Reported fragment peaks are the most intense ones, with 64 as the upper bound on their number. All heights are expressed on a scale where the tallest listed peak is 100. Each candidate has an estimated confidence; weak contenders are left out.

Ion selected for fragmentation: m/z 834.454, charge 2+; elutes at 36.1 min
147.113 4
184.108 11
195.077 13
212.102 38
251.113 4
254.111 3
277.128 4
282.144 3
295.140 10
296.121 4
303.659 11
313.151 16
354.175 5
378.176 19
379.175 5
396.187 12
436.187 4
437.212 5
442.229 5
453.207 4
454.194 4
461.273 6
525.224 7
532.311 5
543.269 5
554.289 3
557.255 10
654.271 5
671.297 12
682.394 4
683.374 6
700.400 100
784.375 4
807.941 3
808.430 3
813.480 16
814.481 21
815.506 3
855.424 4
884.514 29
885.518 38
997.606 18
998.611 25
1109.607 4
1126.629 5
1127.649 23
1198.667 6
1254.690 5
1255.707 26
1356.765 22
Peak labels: {"y_1": 147.113, "a_2": 184.108, "b_2-NH3": 195.077, "b_2": 212.102, "b_3-H2O": 295.140, "b_3-NH3": 296.121, "b_3": 313.151, "int. PAAN": 354.175, "b_4-H2O": 396.187, "b_5-H2O": 453.207, "b_5-NH3": 454.194, "y_4": 461.273, "b_6-NH3": 525.224, "y_5": 532.311, "int. PAANTV": 554.289, "int. PTTGAE": 557.255, "b_7-NH3": 654.271, "b_7": 671.297, "y_7-H2O": 682.394, "y_7-NH3": 683.374, "y_7": 700.400, "b_8": 784.375, "y_8": 813.480, "b_9": 855.424, "y_9": 884.514, "y_10": 997.606, "y_11-NH3": 1109.607, "y_11": 1126.629, "y_13": 1254.690}
Best candidate: NPTTGAEIAIPAANTVK (almost certain, 99%)
Modifications: none
Molecular formula: C72H122N20O25
Theoretical neutral mass: 1666.8890 Da
Bonds covered: 11 of 16
Measured neutral mass: 1666.893 Da
Residues whose order the peaks leave open: N1-P2, G5-A6, P11-A12, N14-V16

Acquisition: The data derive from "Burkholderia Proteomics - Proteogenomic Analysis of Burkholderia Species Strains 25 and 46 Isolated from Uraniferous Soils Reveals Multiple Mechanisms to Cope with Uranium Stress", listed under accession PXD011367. The biological source of the sample is Burkholderia sp. H5.7(2011). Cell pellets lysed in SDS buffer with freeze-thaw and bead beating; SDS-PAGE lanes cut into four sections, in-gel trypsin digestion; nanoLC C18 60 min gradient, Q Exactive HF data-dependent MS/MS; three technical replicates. Experimental condition: strain: SRS-46; genome: SAMN08567954; material: cells; treatment: untreated (no uranium); dose: 0 µM uranium; time: 1 day; medium: 4 M medium with 0.04% yeast extract. The digestion used trypsin.